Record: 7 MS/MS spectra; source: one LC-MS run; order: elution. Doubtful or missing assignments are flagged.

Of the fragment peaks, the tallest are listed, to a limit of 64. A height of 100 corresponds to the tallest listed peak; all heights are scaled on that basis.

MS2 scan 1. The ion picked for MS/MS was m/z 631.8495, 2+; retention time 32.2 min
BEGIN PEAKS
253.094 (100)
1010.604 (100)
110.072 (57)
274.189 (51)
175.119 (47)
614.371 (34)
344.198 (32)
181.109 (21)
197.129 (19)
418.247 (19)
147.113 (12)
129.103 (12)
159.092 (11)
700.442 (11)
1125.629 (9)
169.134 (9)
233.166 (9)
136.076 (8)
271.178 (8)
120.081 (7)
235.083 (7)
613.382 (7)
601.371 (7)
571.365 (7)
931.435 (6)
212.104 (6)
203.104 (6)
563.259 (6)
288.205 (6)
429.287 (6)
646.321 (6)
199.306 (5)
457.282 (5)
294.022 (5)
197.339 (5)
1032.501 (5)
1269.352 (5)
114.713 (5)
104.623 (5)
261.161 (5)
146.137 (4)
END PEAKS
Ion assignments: y1 +R = 175.12 | y2 +V = 274.19 | y5 +LVD = 601.37 | y6 +V = 700.44 | y8(2+) +NV = 457.28 | y9 +P = 1010.60 | y10 +D = 1125.63 | b2 +HD = 253.09 | b5 +PNV = 563.26 | b2-18 = 235.08 | internal PN = 212.10 | H immonium = 110.07
Leading candidate: HDPNVVLVDVR - 99%
PTMs: none
Chemical formula: C55H91N17O17
Bond coverage: 7 of 10
Protein match: Thiosulfate:glutathione sulfurtransferase (RDL1, Q12305)

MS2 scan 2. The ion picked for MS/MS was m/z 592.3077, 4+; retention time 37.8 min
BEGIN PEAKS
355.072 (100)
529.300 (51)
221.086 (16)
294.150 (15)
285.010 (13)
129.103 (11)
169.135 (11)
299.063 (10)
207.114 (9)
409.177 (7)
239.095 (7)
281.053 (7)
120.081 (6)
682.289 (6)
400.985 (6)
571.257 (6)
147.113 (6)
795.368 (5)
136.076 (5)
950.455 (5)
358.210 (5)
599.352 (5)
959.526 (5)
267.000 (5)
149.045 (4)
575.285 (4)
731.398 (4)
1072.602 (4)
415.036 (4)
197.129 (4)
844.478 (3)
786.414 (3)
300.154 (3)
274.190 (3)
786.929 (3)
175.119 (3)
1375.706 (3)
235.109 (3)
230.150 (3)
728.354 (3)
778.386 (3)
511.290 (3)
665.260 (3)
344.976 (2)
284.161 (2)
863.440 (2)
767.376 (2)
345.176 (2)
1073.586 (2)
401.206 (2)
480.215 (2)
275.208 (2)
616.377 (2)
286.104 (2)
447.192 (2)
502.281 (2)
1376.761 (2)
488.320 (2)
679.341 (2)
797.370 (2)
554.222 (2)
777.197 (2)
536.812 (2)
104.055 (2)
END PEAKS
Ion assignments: y1 +K = 147.11 | y2 +K = 275.21 | y4 +NV = 488.32 | y5 +Q = 616.38 | y6 +D = 731.40 | y7 +I = 844.48 | y8 +D = 959.53 | y9 +L = 1072.60 | y9(2+) = 536.81 | y9(3+) = 358.21 | y12 +SSE = 1375.71 | y14(2+) +PV = 786.41 | b4 = 554.22 | b5 +Q = 682.29 | b6 +L = 795.37 | y1-18 = 129.10 | y5-17 = 599.35 | y12-18(2+) = 679.34 | b5-17 = 665.26 | a6 = 767.38 | M immonium = 104.06 | Y immonium = 136.08
Leading candidate: KYM(+15.99)DQLPVSSELDIDQNVKK - 99%
PTMs: oxidation on M3
Chemical formula: C102H168N26O36S
Bond coverage: 12 of 19
Protein match: Altered inheritance of mitochondria protein 41, mitochondrial (AIM41, Q12032)

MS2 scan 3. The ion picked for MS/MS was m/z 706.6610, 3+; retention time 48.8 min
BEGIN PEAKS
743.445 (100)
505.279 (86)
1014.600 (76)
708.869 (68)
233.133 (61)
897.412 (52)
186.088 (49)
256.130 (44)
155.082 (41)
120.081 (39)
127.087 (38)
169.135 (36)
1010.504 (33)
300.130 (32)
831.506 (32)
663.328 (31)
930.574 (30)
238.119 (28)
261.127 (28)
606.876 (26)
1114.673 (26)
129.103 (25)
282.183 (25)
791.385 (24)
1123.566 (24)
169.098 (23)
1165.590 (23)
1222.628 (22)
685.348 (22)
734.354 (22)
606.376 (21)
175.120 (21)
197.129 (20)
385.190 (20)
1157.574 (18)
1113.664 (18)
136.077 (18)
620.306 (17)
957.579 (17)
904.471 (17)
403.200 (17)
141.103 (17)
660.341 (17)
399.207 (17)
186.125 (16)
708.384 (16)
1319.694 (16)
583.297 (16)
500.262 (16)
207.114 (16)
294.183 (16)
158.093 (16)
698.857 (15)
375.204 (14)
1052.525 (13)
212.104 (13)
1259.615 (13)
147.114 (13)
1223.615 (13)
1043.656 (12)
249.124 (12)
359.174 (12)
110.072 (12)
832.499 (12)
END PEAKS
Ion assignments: y1 +R = 175.12 | y4 +THS = 500.26 | y5 +Y = 663.33 | y6 +Q = 791.39 | y7 +L = 904.47 | b2 +M(+15.99)L = 261.13 | y1-17 = 158.09 | b2-64 = 197.13 | a2 = 233.13 | H immonium = 110.07 | F immonium = 120.08 | Y immonium = 136.08
Leading candidate: M(+15.99)LSFEGDTGPYLQYTHSR - 90%
PTMs: oxidation on M1
Chemical formula: C93H136N24O31S
Bond coverage: 6 of 17
Protein match: Arginine--tRNA ligase, mitochondrial (MSR1, P38714)
Probable second peptide in the scan: GPTFIYNDPNFK, charge 2, m/z 706.85; its peaks: y1 = 147.11 | b2 = 155.08 | b3 = 256.13 | y2 = 294.18 | b4 = 403.20 | y4 = 505.28 | y5 = 620.31 | y6 = 734.35 | y7 = 897.41 | y8 = 1010.50 | y9 = 1157.57

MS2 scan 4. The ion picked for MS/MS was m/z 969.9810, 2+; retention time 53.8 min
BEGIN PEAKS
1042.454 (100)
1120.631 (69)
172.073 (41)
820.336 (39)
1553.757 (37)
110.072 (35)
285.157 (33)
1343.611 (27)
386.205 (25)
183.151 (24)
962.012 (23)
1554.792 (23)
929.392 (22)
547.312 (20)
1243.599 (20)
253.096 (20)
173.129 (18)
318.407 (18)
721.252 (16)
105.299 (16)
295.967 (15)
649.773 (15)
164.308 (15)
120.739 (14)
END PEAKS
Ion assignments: y8 = 1042.45 | y11 +TSL = 1343.61 | y13 +PI = 1553.76 | b2 +NG = 172.07 | b3 +L = 285.16 | b4 +T = 386.21
Leading candidate: NGLTPITSLPNYNEDYK - 90%
PTMs: none
Chemical formula: C86H131N21O30
Bond coverage: 5 of 16
Protein match: 3-oxoacyl-[acyl-carrier-protein] synthase homolog (CEM1, P39525)

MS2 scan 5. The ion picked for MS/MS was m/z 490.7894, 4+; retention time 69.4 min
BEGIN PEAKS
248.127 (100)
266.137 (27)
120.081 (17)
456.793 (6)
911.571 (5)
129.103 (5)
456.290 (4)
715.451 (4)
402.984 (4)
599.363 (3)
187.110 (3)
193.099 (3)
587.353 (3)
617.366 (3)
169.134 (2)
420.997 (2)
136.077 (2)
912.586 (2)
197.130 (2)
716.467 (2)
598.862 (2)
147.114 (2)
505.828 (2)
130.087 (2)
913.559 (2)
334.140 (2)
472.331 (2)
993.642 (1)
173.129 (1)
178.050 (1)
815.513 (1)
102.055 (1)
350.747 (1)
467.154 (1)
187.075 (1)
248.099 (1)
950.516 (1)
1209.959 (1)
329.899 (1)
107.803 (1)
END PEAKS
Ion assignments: y4 = 472.33 | y5 +D = 587.35 | y6 +K = 715.45 | y8 +PV = 911.57 | y8(2+) = 456.29 | y9(2+) +V = 505.83 | y11(2+) +AD = 598.86 | b5 = 617.37 | b8 +FAD = 950.52 | b5-18 = 599.36 | E immonium = 102.06 | F immonium = 120.08
Leading candidate: KFVELFADVPVKDILAR - 90%
PTMs: none
Chemical formula: C93H150N22O24
Bond coverage: 7 of 16
Protein match: Large ribosomal subunit protein bL28m (MRPL24, P36525)

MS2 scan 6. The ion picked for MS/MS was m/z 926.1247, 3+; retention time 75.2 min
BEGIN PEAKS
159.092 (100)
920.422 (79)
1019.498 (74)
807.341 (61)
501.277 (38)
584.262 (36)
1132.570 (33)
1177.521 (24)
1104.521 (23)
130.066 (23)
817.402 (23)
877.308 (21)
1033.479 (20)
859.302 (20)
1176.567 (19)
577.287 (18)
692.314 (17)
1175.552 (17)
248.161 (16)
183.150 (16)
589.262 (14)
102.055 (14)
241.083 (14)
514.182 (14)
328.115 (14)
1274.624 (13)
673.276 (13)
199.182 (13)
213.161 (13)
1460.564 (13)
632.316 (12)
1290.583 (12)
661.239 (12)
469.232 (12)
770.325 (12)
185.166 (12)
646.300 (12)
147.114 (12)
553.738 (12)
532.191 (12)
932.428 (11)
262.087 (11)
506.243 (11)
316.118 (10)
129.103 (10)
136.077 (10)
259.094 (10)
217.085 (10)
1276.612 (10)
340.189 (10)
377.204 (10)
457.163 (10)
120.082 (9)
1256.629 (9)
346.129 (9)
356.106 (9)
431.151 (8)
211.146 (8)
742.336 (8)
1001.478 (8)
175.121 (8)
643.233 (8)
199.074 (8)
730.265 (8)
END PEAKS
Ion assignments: y1 +R = 175.12 | y4 +PQT = 501.28 | y5 +M = 632.32 | y7 +GQ = 817.40 | y8 +D = 932.43 | y9 +T = 1033.48 | y10 +A = 1104.52 | y11 +A = 1175.55 | y12 +V = 1274.62 | b2 +NM(+15.99) = 262.09 | b12 = 1177.52 | b13 +I = 1290.58 | y12-18 = 1256.63
Leading candidate: NM(+15.99)ITGAAQMDGAIIVVAATDGQMPQTR - 80% / NMITGAAQM(+15.99)DGAIIVVAATDGQMPQTR - 5%
Localization is not certain.
Protein match: Elongation factor Tu, mitochondrial (TUF1, P02992)
Probable second peptide in the scan: ESEEGESEPIEEDWLVLDDAEETK, charge 3, m/z 926.74; its peaks: y1 = 147.11 | b2 = 217.09 | y2 = 248.16 | b3 = 346.13 | y3 = 377.20 | b5 = 532.19 | y5 = 577.29 | b6 = 661.24 | y6 = 692.31 | y7 = 807.34 | b8 = 877.31 | y8 = 920.42 | y9 = 1019.50 | b13 = 1460.56

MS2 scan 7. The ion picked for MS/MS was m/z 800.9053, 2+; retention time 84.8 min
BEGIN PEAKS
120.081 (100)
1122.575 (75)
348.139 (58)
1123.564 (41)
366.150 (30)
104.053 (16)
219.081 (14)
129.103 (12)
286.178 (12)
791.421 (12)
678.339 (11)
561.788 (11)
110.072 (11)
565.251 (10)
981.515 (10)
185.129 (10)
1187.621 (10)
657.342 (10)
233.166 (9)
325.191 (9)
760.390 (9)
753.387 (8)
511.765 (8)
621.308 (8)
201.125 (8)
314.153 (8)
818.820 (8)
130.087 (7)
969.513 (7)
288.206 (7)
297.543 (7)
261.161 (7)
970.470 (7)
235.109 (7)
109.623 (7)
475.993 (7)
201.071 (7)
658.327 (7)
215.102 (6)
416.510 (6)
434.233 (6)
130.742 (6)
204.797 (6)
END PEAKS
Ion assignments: y5 = 565.25 | y6 +L = 678.34 | y7 +I = 791.42 | y10 +PSF = 1122.58 | y10(2+) = 561.79 | b2 +MS = 219.08 | b3 +F = 366.15 | y1-18 = 129.10 | y1-17 = 130.09 | b2-18 = 201.07 | b3-18 = 348.14 | internal LS = 201.13 | internal FL-28 = 233.17 | internal SF = 235.11 | internal FL = 261.16 | M immonium = 104.05 | F immonium = 120.08
Leading candidate: MSFLPSFILSDESK - 99%
PTMs: none
Chemical formula: C73H113N15O23S
Bond coverage: 6 of 13
Protein match: Mitochondrial import receptor subunit TOM7 (TOM7, P53507)

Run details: The material is from Saccharomyces cerevisiae. Conditions of this sample: material: mitochondria; genotype: wild type; method: Orbitrap Exploris 480, DDA positive mode. For digestion, trypsin was used. Fragmentation type: HCD.